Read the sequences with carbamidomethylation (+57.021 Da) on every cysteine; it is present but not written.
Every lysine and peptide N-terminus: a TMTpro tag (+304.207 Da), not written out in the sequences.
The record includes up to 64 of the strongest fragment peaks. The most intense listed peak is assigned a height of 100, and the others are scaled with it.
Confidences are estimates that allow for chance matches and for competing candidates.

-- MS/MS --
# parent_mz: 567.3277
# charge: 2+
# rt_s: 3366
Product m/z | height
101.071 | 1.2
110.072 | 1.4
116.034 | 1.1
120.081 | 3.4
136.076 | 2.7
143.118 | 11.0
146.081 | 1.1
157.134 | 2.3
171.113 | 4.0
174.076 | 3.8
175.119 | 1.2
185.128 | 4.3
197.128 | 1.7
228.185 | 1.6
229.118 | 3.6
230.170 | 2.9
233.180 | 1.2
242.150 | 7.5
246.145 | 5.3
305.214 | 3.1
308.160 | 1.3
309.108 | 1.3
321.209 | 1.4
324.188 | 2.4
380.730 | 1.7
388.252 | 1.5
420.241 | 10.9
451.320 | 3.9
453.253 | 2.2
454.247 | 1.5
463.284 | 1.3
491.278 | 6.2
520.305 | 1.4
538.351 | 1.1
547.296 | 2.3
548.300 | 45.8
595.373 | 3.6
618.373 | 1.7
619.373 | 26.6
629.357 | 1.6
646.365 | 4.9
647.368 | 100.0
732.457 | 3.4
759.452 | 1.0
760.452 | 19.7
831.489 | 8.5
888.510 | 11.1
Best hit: DAGVIAGLN
ID confidence: almost certain, 99%
Modifications: only the fixed ones
Formula: C43[13C]7H85N11[15N]2O16
Monoisotopic mass: 1132.6413 Da
Error: -0.4 ppm
Bond coverage: 7 of 8
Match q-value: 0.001
Precursor neutral mass: 1132.641 Da
Order not shown by the fragments: L8-N9
Ions assigned:
116.034	y1-NH3+
143.118	internal GL-CO
157.134	internal IA-CO
171.113	internal GL
185.128	internal IA
229.118	y2-NH3+
242.150	internal IAG
246.145	y2+
305.214	intact tag
420.241	b1+
463.284	a2+
491.278	b2+
520.305	a3+
548.300	b3+
619.373	a4+
629.357	b4-H2O+
647.368	b4+
732.457	a5+
760.452	b5+
831.489	b6+
888.510	b7+

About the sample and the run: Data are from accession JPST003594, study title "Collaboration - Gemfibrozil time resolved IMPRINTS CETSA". The sample was prepared from Homo sapiens. Conditions of this sample: strain: PC3; fraction: 5. For digestion, trypsin was used. The peptide ions were fragmented by HCD; the mass spectrometer was Q Exactive.